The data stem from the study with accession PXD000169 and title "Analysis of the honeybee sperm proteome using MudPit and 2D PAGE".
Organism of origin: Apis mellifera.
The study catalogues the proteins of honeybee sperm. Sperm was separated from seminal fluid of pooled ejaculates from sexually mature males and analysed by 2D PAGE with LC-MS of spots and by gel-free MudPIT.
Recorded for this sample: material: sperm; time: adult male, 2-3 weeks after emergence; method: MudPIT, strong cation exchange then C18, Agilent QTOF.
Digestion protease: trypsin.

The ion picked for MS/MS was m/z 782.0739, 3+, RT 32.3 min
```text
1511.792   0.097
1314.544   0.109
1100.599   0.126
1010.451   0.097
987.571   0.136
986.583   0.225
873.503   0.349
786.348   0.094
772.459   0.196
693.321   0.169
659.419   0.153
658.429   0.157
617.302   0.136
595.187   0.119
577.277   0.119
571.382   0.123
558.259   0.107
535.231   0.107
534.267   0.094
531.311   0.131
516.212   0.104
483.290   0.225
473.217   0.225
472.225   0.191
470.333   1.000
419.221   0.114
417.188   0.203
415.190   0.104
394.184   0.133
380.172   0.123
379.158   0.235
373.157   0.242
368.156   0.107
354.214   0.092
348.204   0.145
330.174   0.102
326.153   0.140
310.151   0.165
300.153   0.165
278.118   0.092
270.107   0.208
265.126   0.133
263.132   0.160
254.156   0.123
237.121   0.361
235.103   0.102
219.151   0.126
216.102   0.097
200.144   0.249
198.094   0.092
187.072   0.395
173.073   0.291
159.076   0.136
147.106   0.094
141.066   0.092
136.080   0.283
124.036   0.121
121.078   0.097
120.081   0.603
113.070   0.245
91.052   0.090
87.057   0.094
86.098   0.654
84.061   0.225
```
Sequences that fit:
- GELFDATVFTYNITNSTPLLK, probability 0.99
Modified residues: none; Chemical formula: C108H166N24O34; Calculated monoisotopic mass: 2343.1998 Da; Precursor error: +0.0 ppm; Intensity explained: 40%; Backbone bonds with an ion: 10 of 20; Precursor neutral mass: 2343.200 Da
Interpreted peaks: imm(L/I) = 86.098 | imm(N) = 87.057 | imm(F) = 120.081 | a2+ = 159.076 | b2+ = 187.072 | b3+ = 300.153 | internal-TYN = 379.158 | y4+ = 470.333 | y5+ = 571.382 | y6+ = 658.429 | y7+ = 772.459 | y8+ = 873.503 | y9+ = 986.583 | y9+ 13C = 987.571 | y10+ = 1100.599 | y13+ = 1511.792